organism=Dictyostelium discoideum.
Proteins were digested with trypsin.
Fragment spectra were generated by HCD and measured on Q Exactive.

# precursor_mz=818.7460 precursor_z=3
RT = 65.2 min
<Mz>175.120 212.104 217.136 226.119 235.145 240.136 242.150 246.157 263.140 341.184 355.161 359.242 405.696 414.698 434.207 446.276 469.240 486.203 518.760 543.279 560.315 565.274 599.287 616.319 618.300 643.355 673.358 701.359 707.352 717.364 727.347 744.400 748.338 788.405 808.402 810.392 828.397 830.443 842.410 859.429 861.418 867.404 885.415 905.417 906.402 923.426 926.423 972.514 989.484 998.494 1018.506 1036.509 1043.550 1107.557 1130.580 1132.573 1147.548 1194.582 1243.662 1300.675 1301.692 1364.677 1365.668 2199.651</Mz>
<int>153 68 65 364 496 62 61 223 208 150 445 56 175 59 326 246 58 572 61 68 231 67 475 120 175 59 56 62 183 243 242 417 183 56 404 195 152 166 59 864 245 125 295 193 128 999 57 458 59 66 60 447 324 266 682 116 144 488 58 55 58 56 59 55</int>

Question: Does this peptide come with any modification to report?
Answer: Yes, it bears oxidation on M17.

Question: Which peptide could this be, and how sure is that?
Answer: VYPQEMIQTGISAIDTM[Oxidation]NSIAR
How sure: firm, 99%

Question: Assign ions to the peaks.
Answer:
- 175.120: y1
- 226.119: int. PQ
- 235.145: a2
- 242.150: int. IQ
- 246.157: y2
- 263.140: b2
- 355.161: int. PQE
- 359.242: y3
- 446.276: y4
- 486.203: int. PQEM
- 518.760: y9++
- 560.315: y5
- 599.287: b5-H2O
- 643.355: y6-CH4SO
- 707.352: y6
- 727.347: int. PQEMIQ
- 744.400: y7-CH4SO
- 748.338: b6
- 788.405: y15-H2O++
- 808.402: y7
- 859.429: y8-CH4SO
- 861.418: b7
- 905.417: y8-H2O
- 906.402: y8-NH3
- 923.426: y8
- 972.514: y9-CH4SO
- 989.484: b8
- 1018.506: y9-H2O
- 1036.509: y9
- 1043.550: y10-CH4SO
- 1107.557: y10
- 1130.580: y11-CH4SO
- 1147.548: b10
- 1194.582: y11
- 1243.662: y12-CH4SO
- 1364.677: y13
- 1365.668: y13 iso1

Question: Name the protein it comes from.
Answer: V-type proton ATPase subunit B (vatB, Q76NU1), residues 140 to 161.

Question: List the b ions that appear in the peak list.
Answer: b2, b6, b7, b8 and b10.

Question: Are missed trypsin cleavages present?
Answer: Zero.

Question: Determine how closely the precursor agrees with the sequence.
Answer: The expected m/z is 818.7383, making the error +9.4 ppm.